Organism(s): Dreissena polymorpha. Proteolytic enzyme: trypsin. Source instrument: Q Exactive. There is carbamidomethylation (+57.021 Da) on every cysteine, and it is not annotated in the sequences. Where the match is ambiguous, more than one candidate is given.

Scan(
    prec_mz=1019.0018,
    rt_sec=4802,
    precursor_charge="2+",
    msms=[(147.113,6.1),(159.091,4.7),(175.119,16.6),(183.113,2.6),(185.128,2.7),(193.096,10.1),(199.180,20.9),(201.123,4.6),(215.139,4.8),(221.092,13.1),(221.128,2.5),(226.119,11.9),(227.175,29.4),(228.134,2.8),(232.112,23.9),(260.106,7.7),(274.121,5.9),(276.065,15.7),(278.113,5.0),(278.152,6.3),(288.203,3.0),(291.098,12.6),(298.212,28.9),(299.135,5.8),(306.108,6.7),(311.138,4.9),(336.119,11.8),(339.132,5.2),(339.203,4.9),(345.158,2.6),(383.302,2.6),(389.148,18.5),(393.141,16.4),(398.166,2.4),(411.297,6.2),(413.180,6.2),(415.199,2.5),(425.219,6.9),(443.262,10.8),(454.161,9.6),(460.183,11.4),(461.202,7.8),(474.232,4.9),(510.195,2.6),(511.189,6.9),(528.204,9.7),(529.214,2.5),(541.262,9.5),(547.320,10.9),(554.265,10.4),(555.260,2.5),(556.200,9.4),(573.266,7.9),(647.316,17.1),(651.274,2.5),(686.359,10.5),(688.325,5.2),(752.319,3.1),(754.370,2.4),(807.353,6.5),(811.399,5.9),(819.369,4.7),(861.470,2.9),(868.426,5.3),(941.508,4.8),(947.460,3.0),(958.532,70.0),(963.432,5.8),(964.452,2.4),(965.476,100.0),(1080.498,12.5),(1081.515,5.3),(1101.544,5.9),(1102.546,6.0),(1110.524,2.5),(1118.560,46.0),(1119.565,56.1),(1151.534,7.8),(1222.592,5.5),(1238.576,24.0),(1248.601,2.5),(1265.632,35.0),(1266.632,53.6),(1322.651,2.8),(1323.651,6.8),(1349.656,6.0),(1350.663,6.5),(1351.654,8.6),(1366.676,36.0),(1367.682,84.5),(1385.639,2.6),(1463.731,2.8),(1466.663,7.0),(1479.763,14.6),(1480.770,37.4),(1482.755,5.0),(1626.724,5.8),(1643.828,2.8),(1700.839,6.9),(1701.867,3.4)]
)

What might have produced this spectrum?
1) LIALCDISADPGGSIEFMK (0.99)

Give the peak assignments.
147.113: y1, 199.180: a2, 227.175: b2, 278.152: y2, 298.212: b3, 299.135: internal PGGS, 345.158: internal ALC, 383.302: a4, 389.148: internal LCD, 411.297: b4, 425.219: y3, 460.183: internal ALCD, 474.232: y9-H2O++, 541.262: internal PGGSIE, 554.265: y4, 686.359: b6, 754.370: y6, 811.399: y7, 868.426: y8, 947.460: y9-H2O, 965.476: y9, 1080.498: y10, 1151.534: y11, 1238.576: y12, 1265.632: b13-H2O, 1266.632: b13-H2O 13C, 1351.654: y13, 1466.663: y14, 1626.724: y15

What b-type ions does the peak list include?
b2, b3, b4 and b6.